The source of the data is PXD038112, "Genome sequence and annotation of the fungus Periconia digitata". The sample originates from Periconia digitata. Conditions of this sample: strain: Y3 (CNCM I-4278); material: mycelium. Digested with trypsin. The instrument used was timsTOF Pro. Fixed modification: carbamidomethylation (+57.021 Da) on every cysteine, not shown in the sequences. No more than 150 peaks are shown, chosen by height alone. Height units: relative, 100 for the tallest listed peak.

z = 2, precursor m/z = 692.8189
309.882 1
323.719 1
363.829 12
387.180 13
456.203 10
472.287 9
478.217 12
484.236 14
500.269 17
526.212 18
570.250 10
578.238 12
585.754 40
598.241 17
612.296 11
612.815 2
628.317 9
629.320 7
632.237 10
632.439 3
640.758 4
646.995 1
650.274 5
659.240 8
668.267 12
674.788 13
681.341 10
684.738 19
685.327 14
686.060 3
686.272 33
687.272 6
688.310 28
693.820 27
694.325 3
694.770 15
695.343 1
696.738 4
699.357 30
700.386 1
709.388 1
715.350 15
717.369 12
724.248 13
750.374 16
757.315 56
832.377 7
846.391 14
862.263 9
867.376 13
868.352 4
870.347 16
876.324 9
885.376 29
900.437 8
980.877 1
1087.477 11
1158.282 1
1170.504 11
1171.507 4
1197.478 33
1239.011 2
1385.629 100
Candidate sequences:
#1 TLGDLQASGGGSQGH (strong, 90%)
PTMs: none
Error: -10.6 ppm
Share of listed intensity explained: 35%
Taxon: Periconia digitata
Residues the ladder does not order: T1-L2, G3-D4, S8-G10, G11-H15
Interpreted peaks: 387.180 b4, 500.269 b5, 585.754 y13 2+, 628.317 b6, 629.320 b6 isotope, 668.267 y8-H2O, 681.341 b7-H2O, 686.272 y8, 687.272 y8 isotope, 699.357 b7, 757.315 y9, 867.376 y10-H2O, 868.352 y10-NH3, 885.376 y10, 900.437 b10, 1170.504 y13, 1171.507 y13 isotope